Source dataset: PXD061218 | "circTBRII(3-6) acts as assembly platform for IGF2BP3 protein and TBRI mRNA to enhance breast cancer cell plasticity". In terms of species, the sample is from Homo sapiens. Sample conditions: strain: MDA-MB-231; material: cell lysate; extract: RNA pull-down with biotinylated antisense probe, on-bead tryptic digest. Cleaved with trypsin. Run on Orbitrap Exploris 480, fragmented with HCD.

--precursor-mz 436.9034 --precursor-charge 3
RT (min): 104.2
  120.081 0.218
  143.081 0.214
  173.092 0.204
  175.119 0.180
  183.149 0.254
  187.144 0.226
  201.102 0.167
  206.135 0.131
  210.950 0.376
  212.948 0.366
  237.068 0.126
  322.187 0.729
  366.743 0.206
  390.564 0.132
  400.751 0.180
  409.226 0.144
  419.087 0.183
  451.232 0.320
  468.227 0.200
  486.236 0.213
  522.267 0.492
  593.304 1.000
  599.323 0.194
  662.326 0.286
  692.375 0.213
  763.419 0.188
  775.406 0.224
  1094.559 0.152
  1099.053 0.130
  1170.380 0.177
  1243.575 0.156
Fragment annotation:
175.12	y1 +R
322.19	y2 +F
451.23	y3 +E
522.27	y4 +A
593.30	y5 +A
692.38	y6 +V
763.42	y7 +A
1094.56	y10 +LSM
599.32	b6-H2O
187.14	a2
143.08	int AA
120.08	immonium F
Proposed peptides:
1. LTLSMAVAAEFR	confident
Modifications: none
Mass error: -1.8 ppm
Intensity explained: 52%
Backbone bonds with an ion: 8 of 11
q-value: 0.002
Protein: Transcriptional regulator protein Pur-beta (PURB, Q96QR8)
Species: Homo sapiens
Stretches of unproven order: L1-T2, L3-M5